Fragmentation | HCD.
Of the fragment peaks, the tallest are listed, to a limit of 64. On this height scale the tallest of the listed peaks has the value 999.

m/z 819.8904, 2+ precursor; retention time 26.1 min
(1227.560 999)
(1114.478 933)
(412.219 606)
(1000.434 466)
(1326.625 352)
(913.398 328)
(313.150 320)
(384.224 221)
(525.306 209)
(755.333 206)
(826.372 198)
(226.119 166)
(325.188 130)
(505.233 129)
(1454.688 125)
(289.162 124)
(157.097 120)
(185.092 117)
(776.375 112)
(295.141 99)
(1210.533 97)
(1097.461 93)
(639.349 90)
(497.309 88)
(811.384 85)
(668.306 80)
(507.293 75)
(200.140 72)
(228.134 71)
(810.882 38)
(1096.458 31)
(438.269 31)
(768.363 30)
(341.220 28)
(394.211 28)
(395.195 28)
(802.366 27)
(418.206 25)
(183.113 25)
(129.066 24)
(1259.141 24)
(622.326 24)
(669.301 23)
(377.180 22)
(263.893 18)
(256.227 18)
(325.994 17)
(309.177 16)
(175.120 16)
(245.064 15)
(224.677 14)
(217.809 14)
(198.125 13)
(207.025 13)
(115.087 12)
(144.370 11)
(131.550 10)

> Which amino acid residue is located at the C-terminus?
Arginine, i.e. R.

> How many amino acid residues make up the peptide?
15 residues.

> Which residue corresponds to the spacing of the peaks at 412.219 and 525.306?
The interval measures 113.087 and matches leucine or isoleucine (L/I), residue mass 113.084.

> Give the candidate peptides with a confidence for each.
SPQVLNSSASYSENR [99%]

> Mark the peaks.
a2+ 157.097
y1+ 175.120
b2+ 185.092
internal PQ-CO 198.125
internal QV-CO 200.140
internal PQ 226.119
internal QV 228.134
y2+ 289.162
b3-H2O+ 295.141
b3+ 313.150
internal PQV 325.188
internal QVL 341.220
a4+ 384.224
b4-H2O+ 394.211
b4-NH3+ 395.195
b4+ 412.219
y3+ 418.206
internal PQVL 438.269
a5+ 497.309
y4+ 505.233
b5-H2O+ 507.293
b5+ 525.306
b6-NH3+ 622.326
b6+ 639.349
y5+ 668.306
y6+ 755.333
y14++ 776.375
precursor-H2O++ 810.882
precursor-NH3++ 811.384
y7+ 826.372
y8+ 913.398
y9+ 1000.434
y10-H2O+ 1096.458
y10-NH3+ 1097.461
y10+ 1114.478
y11-NH3+ 1210.533
y11+ 1227.560
y12+ 1326.625
y13+ 1454.688

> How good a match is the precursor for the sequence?
Calculated m/z: 819.8895; error: +1.0 ppm.

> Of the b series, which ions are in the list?
b2, b3, b4, b5 and b6.

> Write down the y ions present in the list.
y1, y2, y3, y4, y5, y6, y7, y8, y9, y10, y11, y12, y13 and y14.

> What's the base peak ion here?
Peak at m/z 1227.560, assigned y11+: the last 11 residues (LNSSASYSENR), charge 1+.